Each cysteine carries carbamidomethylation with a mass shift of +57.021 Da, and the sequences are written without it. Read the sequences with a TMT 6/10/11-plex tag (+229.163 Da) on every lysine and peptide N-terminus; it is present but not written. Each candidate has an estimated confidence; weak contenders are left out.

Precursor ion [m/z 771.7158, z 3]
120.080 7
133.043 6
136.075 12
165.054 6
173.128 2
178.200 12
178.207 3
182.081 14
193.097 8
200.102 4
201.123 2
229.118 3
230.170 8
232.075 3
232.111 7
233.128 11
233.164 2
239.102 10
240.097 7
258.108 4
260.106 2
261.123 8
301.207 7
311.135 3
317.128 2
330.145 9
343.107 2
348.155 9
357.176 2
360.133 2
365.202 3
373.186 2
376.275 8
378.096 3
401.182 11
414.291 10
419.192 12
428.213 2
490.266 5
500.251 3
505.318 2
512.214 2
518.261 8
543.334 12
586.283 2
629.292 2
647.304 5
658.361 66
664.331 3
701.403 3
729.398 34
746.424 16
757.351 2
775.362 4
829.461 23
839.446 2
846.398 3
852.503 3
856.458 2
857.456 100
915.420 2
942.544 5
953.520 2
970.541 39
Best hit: ALEDAQIPYSAVEQACVGY (99%)
Modifications: only the fixed ones | Formula: C99[13C]4H158N23[15N]O34S | Bond coverage: 9 of 18 | Organism: Mus musculus | Termini: one end was not made by the enzyme
Marked peaks:
120.080 7 unassigned
133.043 6 Imm-C(cam)
136.075 12 Imm-Y
165.054 6 unassigned
173.128 2 unassigned
178.200 12 unassigned
178.207 3 unassigned
182.081 14 y1
193.097 8 unassigned
200.102 4 int AQ
201.123 2 int VE-CO
229.118 3 int VE
230.170 8 cleaved tag
232.075 3 int AC
232.111 7 int CV-CO
233.128 11 int PY-CO
233.164 2 unassigned
239.102 10 y2
240.097 7 int EQ-H2O
258.108 4 int EQ
260.106 2 int CV
261.123 8 int PY
301.207 7 b1
311.135 3 unassigned
317.128 2 int CVG
330.145 9 int PYS-H2O
343.107 2 unassigned
348.155 9 int PYS
357.176 2 int VEQ
360.133 2 int QAC
365.202 3 unassigned
373.186 2 unassigned
376.275 8 unassigned
378.096 3 unassigned
401.182 11 unassigned
414.291 10 b2
419.192 12 int PYSA
428.213 2 int DAQI
490.266 5 unassigned
500.251 3 unassigned
505.318 2 unassigned
512.214 2 unassigned
518.261 8 int PYSAV
543.334 12 b3
586.283 2 unassigned
629.292 2 unassigned
647.304 5 int PYSAVE
658.361 66 b4
664.331 3 unassigned
701.403 3 a5
729.398 34 b5
746.424 16 unassigned
757.351 2 unassigned
775.362 4 unassigned
829.461 23 a6
839.446 2 b6-H2O
846.398 3 unassigned
852.503 3 unassigned
856.458 2 unassigned
857.456 100 b6
915.420 2 unassigned
942.544 5 a7
953.520 2 b7-NH3
970.541 39 b7

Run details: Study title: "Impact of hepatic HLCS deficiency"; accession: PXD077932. The sample was obtained from Mus musculus. Recorded for this sample: run type: fraction series; material: liver; genotype: Hlcs floxed; time: 24 h fasted; tmt mix: eGFP-injected control and iCre-injected Hlcs liver knockout; fraction: 17. Enzymatic digestion was performed using trypsin. Fragmentation was carried out by HCD, with Orbitrap Fusion Lumos as the instrument.